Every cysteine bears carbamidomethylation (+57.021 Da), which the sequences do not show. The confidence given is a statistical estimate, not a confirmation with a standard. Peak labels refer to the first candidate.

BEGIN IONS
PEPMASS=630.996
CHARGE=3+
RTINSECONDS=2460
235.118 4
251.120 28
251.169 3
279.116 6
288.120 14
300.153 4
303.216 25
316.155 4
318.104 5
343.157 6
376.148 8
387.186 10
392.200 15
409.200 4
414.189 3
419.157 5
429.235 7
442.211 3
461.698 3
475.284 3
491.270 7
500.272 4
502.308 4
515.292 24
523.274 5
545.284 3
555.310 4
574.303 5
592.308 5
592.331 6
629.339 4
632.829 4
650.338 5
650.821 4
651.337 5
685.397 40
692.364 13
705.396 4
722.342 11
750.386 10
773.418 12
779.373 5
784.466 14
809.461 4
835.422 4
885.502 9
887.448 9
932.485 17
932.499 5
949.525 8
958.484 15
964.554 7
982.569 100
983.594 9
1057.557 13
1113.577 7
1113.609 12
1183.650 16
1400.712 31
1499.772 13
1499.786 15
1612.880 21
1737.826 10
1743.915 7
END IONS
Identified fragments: 251.120 a2, 279.116 b2, 288.120 TDA internal, 303.216 y2, 387.186 VTDA internal, 392.200 b3, 419.157 TDAM internal, 429.235 LVTD internal, 491.270 b4, 515.292 y4, 574.303 b5-H2O, 592.308 b5, 650.338 y12++, 685.397 y6, 750.386 y14++, 784.466 y7, 885.502 y8, 964.554 y9-H2O, 982.569 y9, 1113.609 y10, 1400.712 y13, 1499.786 y14, 1612.880 y15, 1743.915 y16
Match: FMLVTDAMPTVGLPDKR [secure, 99%]
Modified residues: none
Chemical formula: C84H139N21O24S2
Monoisotopic mass: 1889.9743 Da
Cleavages seen: 12 of 16
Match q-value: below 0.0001
Protein's organism: Caulobacter vibrioides

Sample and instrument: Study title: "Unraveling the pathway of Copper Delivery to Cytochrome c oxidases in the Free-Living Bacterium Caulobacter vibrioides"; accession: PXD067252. The sample material stems from Caulobacter vibrioides NA1000. Experimental condition: strain: NA1000; material: whole cells. Proteolysis was carried out with trypsin. Run on timsTOF Pro.